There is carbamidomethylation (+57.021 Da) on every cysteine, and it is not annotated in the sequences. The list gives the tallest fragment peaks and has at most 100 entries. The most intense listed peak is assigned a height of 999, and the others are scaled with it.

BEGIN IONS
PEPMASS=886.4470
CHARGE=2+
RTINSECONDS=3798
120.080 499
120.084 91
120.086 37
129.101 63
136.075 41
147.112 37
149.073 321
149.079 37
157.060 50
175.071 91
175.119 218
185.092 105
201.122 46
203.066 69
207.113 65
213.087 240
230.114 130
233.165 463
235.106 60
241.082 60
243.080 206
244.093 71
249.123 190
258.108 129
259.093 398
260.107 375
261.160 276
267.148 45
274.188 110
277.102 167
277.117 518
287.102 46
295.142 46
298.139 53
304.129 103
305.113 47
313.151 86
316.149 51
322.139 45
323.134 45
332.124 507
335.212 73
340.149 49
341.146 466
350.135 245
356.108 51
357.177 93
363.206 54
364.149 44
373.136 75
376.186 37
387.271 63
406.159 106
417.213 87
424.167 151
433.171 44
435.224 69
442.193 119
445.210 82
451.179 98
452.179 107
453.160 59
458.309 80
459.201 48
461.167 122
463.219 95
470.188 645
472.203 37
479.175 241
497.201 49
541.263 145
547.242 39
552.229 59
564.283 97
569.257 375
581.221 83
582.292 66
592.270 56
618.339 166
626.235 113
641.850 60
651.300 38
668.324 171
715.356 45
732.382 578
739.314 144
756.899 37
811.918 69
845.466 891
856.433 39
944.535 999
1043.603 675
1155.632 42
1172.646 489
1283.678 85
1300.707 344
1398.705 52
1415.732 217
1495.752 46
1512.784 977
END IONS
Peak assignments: [(175.119, "y1"), (243.080, "b2-NH3"), (260.107, "b2"), (274.188, "y2"), (341.146, "internal-QPD"), (357.177, "internal-QQ(deam)V"), (373.136, "internal-DQQ(deam)"), (387.271, "y3"), (458.309, "y4"), (459.201, "internal-INCA"), (470.188, "internal-PDQQ(deam)"), (472.203, "internal-DQQ(deam)V"), (569.257, "internal-PDQQ(deam)V"), (618.339, "y5"), (668.324, "internal-PDQQ(deam)VV"), (715.356, "y6-NH3"), (732.382, "y6"), (756.899, "y13++"), (811.918, "y14-H2O++"), (845.466, "y7"), (944.535, "y8"), (1043.603, "y9"), (1172.646, "y10"), (1283.678, "y11-NH3"), (1300.707, "y11"), (1398.705, "y12-NH3"), (1415.732, "y12"), (1495.752, "y13-NH3"), (1512.784, "y13")]
Assignment: MQPDQQ(deam)VVINCAIVR (confidence 99%)
Modifications: deamidation on Q6
Elemental formula: C74H126N22O24S2
Monoisotopic mass: 1770.8757 Da
Precursor neutral mass: 1770.879 Da
Residues the ladder does not order: M1-Q2

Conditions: The sample analysed here came from Homo sapiens. Digestion was done with trypsin. Fragmentation method: HCD.